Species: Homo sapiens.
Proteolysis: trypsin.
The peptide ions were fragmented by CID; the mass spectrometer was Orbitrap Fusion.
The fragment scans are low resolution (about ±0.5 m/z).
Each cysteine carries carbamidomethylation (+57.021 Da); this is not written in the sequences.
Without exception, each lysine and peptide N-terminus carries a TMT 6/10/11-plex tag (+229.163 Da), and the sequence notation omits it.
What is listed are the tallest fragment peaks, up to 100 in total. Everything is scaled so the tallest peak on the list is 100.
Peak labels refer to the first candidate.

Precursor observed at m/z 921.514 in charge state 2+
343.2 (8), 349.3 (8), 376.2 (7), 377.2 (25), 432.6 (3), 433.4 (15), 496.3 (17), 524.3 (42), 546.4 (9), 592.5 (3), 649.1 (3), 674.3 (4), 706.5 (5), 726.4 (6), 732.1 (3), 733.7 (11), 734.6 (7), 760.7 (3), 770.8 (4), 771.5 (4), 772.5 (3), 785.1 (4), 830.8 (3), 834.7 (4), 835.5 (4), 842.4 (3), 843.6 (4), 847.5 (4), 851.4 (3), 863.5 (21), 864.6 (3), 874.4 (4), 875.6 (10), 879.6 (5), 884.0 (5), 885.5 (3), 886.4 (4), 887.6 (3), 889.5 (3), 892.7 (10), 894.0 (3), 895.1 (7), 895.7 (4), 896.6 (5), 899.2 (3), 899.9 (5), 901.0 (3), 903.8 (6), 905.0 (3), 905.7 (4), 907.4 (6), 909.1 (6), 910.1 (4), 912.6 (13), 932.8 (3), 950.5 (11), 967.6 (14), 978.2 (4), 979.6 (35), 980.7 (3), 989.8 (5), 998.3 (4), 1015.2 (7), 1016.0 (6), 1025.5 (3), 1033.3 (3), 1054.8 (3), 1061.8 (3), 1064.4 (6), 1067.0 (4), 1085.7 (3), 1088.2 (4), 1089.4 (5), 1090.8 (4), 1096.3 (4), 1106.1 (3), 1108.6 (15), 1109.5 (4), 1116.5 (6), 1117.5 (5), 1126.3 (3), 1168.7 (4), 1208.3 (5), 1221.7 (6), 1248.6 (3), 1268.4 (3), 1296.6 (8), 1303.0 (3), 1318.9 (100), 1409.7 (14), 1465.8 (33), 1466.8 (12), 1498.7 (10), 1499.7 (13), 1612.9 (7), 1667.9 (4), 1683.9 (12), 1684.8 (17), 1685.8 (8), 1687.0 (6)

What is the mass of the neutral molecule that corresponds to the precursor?
1841.013 Da = 2 × (m/z − 1.00728).

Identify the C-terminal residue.
Lysine, K.

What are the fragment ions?
- y1+, 376.2
- y2+, 433.4
- y3+, 546.4
- y4+, 674.3
- y5+, 892.7
- y6+, 979.6
- y7+, 1108.6
- y8+, 1221.7
- y9+, 1318.9
- y10+, 1465.8
- y10++, 733.7
- b1+, 377.2
- b2+, 524.3
- b5+, 863.5
- b6+, 950.5
- b7+, 1168.7
- b8+, 1296.6
- b9+, 1409.7
- y5-NH3+, 875.6
- a1+, 349.3
- a2+, 496.3
- a4+, 706.5
- prec-H2O++, 912.6
- b5+ 13C, 864.6
- y6+ 13C, 980.7
- y7+ 13C, 1109.5

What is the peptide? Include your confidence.
FFPLESW(+31.99)QIGK (confidence 0.90)

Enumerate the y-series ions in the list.
y1, y2, y3, y4, y5, y6, y7, y8, y9 and y10.